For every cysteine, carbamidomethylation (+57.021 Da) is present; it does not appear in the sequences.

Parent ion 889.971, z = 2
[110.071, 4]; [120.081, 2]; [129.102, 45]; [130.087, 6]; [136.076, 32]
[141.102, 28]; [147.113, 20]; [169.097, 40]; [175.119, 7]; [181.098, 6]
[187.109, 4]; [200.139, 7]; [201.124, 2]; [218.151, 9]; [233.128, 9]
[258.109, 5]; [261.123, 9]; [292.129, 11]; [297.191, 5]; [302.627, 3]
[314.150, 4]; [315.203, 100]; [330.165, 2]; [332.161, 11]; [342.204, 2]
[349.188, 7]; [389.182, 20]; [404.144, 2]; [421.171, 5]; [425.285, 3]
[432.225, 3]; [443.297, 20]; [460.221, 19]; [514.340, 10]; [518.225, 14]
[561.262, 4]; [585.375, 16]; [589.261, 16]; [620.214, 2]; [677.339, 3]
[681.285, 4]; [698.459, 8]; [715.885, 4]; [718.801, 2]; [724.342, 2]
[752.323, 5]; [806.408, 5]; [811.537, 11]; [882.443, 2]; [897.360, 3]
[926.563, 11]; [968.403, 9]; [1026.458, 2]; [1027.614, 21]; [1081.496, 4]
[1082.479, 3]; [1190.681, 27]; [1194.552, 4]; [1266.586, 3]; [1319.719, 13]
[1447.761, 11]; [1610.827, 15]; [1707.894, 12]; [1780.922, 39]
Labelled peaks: 315.203: y3, 129.102: y1-H2O, 169.097: b2, 136.076: imm Y, 141.102: a2, 1190.681: y11, 1027.614: y10, 443.297: y4, 389.182: internal-PYQ, 147.113: y1, 460.221: b4, 585.375: y6, 589.261: b5, 1610.827: y14, 518.225: internal-PYQE, 1319.719: y12, 1707.894: y15, 926.563: y9, 292.129: internal-YQ, 1447.761: y13, 811.537: y8, 332.161: b3, 514.340: y5, 233.128: internal-PY-CO, 261.123: internal-PY, 218.151: y2, 968.403: b8, 698.459: y7, 200.139: y2-H2O, 130.087: y1-NH3, 752.323: b6, 297.191: y3-H2O, 421.171: internal-YQE, 258.109: internal-QE, 1194.552: b10, 715.885: y13-NH3++, 314.150: b3-H2O, 681.285: internal-PYQEY, 1081.496: b9, 432.225: a4, 425.285: y4-H2O, 201.124: y2-NH3, 342.204: internal-DLL, 330.165: internal-TDL
Match: APYQEYTDLLAAKPAK (prob. 99%)
Monoisotopic mass: 1777.9251 Da
Source protein: S5 DRBM domain-containing protein (LOC100833918, I1H2Q1)
Position in protein: 254-269
Species: Brachypodium distachyon

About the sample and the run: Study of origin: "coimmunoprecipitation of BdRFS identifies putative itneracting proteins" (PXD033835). Species: Brachypodium distachyon. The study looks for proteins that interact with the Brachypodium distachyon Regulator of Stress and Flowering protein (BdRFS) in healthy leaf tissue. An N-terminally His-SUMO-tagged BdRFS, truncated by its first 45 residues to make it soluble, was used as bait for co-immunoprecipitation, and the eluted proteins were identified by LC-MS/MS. Conditions of this sample: material: leaf; health: healthy; extract: co-immunoprecipitation eluate, in-gel trypsin digest. Protease: trypsin. Spectra were acquired on Q Exactive HF. Processing: isotope clusters collapsed and converted to charge 1; other peaks left as measured.